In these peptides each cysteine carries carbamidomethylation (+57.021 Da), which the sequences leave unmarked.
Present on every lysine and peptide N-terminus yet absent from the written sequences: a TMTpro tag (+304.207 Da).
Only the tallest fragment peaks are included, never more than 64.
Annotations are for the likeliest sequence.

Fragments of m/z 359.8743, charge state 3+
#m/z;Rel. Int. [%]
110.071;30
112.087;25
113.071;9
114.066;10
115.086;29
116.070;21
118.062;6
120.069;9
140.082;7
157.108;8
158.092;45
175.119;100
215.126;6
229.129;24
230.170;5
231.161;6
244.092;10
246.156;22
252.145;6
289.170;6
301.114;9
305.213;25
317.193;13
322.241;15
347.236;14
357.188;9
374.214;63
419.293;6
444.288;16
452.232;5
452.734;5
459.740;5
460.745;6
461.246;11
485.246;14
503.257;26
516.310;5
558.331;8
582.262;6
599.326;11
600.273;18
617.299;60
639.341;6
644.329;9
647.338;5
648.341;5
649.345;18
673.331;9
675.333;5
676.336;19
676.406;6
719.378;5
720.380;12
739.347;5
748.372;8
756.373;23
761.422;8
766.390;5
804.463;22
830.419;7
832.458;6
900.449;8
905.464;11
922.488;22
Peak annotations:
175.119	y1
374.214	y4
617.299	y6
158.092	y1-NH3
503.257	y5
112.087	Imm-R-NH3
305.213	intact tag
229.129	y2-NH3
804.463	a5
246.156	y2
600.273	y6-NH3
485.246	y5-H2O
317.193	y3
244.092	internal NE
301.114	internal NEG
357.188	y4-NH3
761.422	b4
558.331	b2-NH3
157.108	y1-H2O
231.161	b1^2
676.406	a3
832.458	b5
Candidate peptides:
1. RNEGAAR: near certain
Modifications: only the fixed ones | Chemical formula: C37[13C]7H77N15[15N]2O14 | Monoisotopic mass: 1076.6011 Da | Error: -0.1 ppm | Bond coverage: 6 of 6 | Source protein: Eukaryotic translation initiation factor 3 subunit F (Eif3f, Q9DCH4) | Order not fixed by the main ion series: none

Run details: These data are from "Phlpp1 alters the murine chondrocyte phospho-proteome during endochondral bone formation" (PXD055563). Sample source (organism): Mus musculus. Experimental condition: material: chondrocytes; extract: total protein (unenriched); fraction: 02. enzyme=trypsin. What were the spectra measured on? Orbitrap Fusion Lumos.